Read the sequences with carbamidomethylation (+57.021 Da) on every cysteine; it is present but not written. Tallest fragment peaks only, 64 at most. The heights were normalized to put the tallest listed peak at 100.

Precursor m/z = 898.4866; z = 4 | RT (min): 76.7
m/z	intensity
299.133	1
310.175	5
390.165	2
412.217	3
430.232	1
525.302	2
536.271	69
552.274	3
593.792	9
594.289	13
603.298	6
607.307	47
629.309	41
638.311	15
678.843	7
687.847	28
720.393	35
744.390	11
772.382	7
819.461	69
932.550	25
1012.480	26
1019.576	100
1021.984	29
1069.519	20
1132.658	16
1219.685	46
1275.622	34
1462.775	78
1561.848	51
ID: VTFKDPQSAETAVLLSGATIVDQSISIVLAPEYK 90%
Monoisotopic mass: 3589.9131 Da | Intensity explained: 88% | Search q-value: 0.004 | Neutral mass: 3589.917 Da | Peptide ends: one end was not made by the enzyme | Residues whose order the peaks leave open: V1-E10, T11-A12, L15-I20, D22-Q23, P31-E32, Y33-K34
Annotation:
- 310.175: y2
- 536.271: y4
- 607.307: y5
- 720.393: y6
- 819.461: y7
- 932.550: y8
- 1019.576: y9
- 1132.658: y10
- 1219.685: y11
- 1462.775: y13
- 1561.848: y14
- 552.274: b10²⁺
- 1275.622: b12
- 638.311: b12²⁺
- 687.847: b13²⁺
- 744.390: b14²⁺
- 593.792: b11-H2O²⁺
- 629.309: b12-H2O²⁺
- 678.843: b13-H2O²⁺
- 390.165: int PEY
- 594.289: b11-H2O²⁺+i

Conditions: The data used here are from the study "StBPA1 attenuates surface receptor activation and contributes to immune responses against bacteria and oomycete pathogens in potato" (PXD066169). The origin of the sample is Solanum tuberosum. Sample details: material: recombinant protein (GST-StBPA) in vitro kinase reaction; treatment: MBP-StBAK1 kinase domain. Protease used: trypsin. MS instrument: Q Exactive.